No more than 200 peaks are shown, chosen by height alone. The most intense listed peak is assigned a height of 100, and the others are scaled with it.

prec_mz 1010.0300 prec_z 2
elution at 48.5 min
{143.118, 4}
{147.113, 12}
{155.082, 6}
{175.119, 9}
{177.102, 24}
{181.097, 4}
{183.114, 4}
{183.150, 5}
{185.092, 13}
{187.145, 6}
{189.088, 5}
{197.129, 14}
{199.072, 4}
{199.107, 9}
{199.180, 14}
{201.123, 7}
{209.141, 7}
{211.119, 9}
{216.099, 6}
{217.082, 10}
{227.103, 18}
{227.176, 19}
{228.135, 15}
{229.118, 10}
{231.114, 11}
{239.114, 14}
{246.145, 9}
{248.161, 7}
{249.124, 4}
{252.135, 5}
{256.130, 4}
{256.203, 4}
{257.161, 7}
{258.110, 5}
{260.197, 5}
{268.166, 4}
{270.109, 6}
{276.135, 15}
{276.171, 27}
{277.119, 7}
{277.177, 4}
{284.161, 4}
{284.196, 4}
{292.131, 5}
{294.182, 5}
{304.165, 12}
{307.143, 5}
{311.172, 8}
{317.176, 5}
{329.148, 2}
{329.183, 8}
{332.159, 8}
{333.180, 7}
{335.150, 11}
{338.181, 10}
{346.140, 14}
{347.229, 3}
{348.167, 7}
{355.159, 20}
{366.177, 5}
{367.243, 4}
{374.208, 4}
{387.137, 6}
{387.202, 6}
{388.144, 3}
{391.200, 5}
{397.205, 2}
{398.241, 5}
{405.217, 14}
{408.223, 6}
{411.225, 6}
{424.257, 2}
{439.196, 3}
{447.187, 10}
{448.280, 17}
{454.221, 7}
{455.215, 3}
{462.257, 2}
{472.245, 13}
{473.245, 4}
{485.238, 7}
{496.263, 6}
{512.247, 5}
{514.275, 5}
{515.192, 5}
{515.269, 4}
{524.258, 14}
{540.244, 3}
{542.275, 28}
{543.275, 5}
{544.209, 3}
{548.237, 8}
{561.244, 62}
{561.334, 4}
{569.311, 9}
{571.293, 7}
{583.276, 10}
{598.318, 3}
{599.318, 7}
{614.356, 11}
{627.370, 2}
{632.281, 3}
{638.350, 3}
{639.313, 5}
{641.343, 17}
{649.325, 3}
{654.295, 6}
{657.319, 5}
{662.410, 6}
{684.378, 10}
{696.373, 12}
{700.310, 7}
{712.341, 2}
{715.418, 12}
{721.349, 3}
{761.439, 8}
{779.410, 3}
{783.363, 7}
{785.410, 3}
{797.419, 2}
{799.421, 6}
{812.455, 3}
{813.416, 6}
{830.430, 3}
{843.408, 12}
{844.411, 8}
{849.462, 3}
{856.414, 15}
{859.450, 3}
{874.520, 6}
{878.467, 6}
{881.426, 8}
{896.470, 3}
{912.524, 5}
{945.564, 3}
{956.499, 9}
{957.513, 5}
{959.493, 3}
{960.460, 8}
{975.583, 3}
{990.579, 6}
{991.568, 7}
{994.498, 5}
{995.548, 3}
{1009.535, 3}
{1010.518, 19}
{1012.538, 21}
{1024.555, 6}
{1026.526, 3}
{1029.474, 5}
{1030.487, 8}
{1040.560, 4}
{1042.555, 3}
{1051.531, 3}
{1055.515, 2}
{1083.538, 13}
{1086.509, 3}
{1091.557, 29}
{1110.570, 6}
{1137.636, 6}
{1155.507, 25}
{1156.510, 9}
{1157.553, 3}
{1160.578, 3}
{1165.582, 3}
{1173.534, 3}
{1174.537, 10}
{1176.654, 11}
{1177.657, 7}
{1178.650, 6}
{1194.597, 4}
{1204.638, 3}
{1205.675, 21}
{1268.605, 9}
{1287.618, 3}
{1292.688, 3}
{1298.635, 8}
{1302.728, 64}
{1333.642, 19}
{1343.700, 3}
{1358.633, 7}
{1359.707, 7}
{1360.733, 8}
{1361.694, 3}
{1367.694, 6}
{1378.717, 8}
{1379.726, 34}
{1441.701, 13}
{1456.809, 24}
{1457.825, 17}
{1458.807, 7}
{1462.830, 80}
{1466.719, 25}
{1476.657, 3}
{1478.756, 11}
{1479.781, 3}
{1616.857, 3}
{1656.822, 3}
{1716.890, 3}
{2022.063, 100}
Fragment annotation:
y1 147.11
y2 260.20
y4 448.28
y6 662.41
y10 990.58
y11 1176.65
y13 1378.72
b2 304.17
b3 405.22
b4 542.28
b5 641.34
b7 843.41
b8 1029.47
b9 1086.51
b10 1173.53
y13-H2O 1360.73
y13-NH3 1361.69
y15-NH3 2+ 799.42
y16-H2O 2+ 849.46
b3-H2O 387.20
b4-H2O 524.26
b10-H2O 1155.51
b11-H2O 1268.61
a1 177.10
a2 276.17
a4 514.28
a2 isotope 277.18
b4 isotope 543.28
b7 isotope 844.41
b10-H2O isotope 1156.51
y11 isotope 1177.66
Peptide matches:
#1 [Carbamidomethyl]-FVTHVSDWGSLATISTIK (40%)
Measured neutral mass: 2018.045 Da

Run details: The sample material stems from Mus musculus. The study asks whether intra-articular senolytic treatment (UBX0101, a p53/MDM2 interaction inhibitor) changes oxidative post-translational modifications (advanced glycation and lipoxidation end products) and protein abundance in knee joint cartilage of young and aged mice with surgically induced osteoarthritis. Young (10 week) and aged (19 month) male mice received anterior cruciate ligament transection and then vehicle or UBX0101 injections, and cartilage proteins were analysed by label-free proteomics. Conditions of this sample: strain: C57BL/6; material: knee joint cartilage; health: osteoarthritis (anterior cruciate ligament transection). Proteins were cut into peptides with trypsin. Instrument used: Q Exactive HF.